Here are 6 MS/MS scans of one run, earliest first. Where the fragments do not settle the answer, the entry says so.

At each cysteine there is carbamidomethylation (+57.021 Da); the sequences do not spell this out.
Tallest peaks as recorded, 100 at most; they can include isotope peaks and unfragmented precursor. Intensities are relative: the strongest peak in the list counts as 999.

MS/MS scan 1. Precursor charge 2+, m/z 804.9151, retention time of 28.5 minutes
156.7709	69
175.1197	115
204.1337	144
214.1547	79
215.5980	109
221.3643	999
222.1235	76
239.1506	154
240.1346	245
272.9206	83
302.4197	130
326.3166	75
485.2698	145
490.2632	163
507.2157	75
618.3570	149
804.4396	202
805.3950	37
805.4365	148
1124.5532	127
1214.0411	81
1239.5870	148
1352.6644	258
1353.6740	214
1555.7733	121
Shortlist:
  KQIN(deam)DYVEKGTQGK (good)
Molecular formula: C69H113N19O25
Calculated mass: 1607.8155 Da
Bonds covered: 6 of 13
Residues the ladder does not order: K1-Q2, D5-E8, G10-Q12, G13-K14
Fragment annotation:
204.1337	y2
239.1506	b2-H2O
240.1346	b2-NH3
485.2698	b4
490.2632	y5
618.3570	y6
1124.5532	y10
1239.5870	y11
1352.6644	y12
1353.6740	y12 13C

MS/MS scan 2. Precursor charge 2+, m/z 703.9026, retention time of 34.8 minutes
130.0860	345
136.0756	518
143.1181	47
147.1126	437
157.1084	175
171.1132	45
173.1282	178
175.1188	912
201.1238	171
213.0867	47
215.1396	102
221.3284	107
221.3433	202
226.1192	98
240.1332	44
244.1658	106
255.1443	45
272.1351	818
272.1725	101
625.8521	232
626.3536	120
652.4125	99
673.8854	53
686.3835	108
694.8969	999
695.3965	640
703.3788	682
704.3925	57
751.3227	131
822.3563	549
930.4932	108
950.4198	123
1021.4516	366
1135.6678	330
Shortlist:
  RN(deam)RNVNPVALPR (fair)
Fragment annotation:
143.1181	int(VA-CO)
157.1084	y1-H2O
171.1132	int(VA)
175.1188	y1
255.1443	y2-NH3
272.1351	b2
272.1725	y2
625.8521	y11^2
626.3536	y11^2 13C
652.4125	y6
694.8969	precursor-H2O^2
695.3965	precursor-H2O^2 13C
1135.6678	y10

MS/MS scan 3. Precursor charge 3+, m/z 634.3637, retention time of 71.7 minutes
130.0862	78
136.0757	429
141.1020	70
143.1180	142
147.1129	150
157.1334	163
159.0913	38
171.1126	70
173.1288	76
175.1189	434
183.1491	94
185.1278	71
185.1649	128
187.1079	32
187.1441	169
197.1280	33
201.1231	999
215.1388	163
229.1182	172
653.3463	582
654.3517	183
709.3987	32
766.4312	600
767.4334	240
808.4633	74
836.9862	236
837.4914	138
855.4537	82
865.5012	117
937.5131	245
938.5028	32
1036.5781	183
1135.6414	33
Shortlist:
  DIPQRLVN(deam)VVLGAHNVR (tentative)
  DIPQ(deam)RLVNVVLGAHNVR (speculative)
Fragment annotation (top candidate):
143.1180	int(LG-CO)
171.1126	int(LG)
175.1189	y1
201.1231	a2
229.1182	b2
653.3463	y6
654.3517	y6 13C
709.3987	int(PQRLVN(deam))
766.4312	y7
767.4334	y7 13C
836.9862	y15^2
837.4914	y15^2 13C
865.5012	y8
937.5131	b8
1036.5781	b9
1135.6414	b10

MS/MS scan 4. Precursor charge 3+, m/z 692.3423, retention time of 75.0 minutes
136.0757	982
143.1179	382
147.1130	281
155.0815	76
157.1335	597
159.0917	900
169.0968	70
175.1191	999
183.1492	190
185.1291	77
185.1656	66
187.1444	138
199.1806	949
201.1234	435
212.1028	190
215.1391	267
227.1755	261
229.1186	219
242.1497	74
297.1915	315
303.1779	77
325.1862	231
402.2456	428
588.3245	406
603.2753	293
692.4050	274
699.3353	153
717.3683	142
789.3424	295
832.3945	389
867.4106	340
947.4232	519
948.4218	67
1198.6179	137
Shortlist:
  IIPGGIYN(deam)ADLN(deam)DEWVQR (fair)
  IIPGGIYNADLN(deam)DEWVQR picked at isotope +1 (speculative)
Fragment annotation (top candidate):
136.0757	Imm-Y
155.0815	int(PG)
159.0917	Imm-W
175.1191	y1
199.1806	a2
201.1234	int(DL-CO)
212.1028	int(PGG)
227.1755	b2
229.1186	int(DL)
303.1779	y2
325.1862	int(IPGG)
402.2456	y3
588.3245	y4
603.2753	int(PGGIYN(deam))
717.3683	y5
832.3945	y6
947.4232	y7
948.4218	y7 13C

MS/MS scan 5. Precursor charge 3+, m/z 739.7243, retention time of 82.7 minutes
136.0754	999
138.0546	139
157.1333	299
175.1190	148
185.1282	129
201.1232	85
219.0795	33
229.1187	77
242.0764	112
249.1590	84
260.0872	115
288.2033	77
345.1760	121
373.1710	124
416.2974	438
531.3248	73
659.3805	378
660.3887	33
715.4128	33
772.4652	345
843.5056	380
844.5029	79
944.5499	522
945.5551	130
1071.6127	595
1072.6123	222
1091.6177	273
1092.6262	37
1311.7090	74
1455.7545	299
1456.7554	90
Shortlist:
  IDSGLYLGSGYFTAIQN(deam)LRK (firm)
Molecular formula: C101H157N25O31
Calculated mass: 2216.1477 Da
Bonds covered: 11 of 19
Residues the ladder does not order: I1-D2, S3-G4, L5-L7, G8-S9, G10-Y11, L18-K20
Fragment annotation:
136.0754	Imm-Y
157.1333	int(AI-CO)
185.1282	int(AI)
201.1232	a2
229.1187	b2
242.0764	int(DSG-H2O)
260.0872	int(DSG)
345.1760	a4
373.1710	b4
416.2974	y3
531.3248	y4
659.3805	y5
660.3887	y5 13C
772.4652	y6
843.5056	y7
844.5029	y7 13C
944.5499	y8
945.5551	y8 13C
1091.6177	y9
1092.6262	y9 13C
1311.7090	y11
1455.7545	y13
1456.7554	y13 13C

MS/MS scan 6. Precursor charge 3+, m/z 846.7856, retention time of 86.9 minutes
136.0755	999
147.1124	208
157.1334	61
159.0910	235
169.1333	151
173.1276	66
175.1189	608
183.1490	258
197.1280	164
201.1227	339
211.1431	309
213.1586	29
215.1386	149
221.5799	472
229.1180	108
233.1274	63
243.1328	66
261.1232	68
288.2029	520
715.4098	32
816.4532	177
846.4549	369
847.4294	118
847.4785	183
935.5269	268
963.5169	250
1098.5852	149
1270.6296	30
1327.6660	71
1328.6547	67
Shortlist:
  VPPRIDSGLYLGSGYFTAIQN(deam)LR (good)
Molecular formula: C116H180N30O34
Calculated mass: 2537.3278 Da
Bonds covered: 10 of 22
Residues the ladder does not order: V1-P2, P3-L9, S13-Y15, A18-N21
Fragment annotation:
136.0755	Imm-Y
169.1333	a2
175.1189	y1
197.1280	b2
201.1227	int(ID-CO)
229.1180	int(ID)
288.2029	y2
715.4098	y6
816.4532	y7
935.5269	b9
963.5169	y8
1098.5852	b10
1270.6296	y11
1327.6660	y12

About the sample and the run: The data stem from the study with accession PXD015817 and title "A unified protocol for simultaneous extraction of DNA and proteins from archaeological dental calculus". Species: Homo sapiens. Experimental condition: material: archaeological dental calculus. Peptides were generated by digestion with trypsin. Instrument for these spectra: Q Exactive.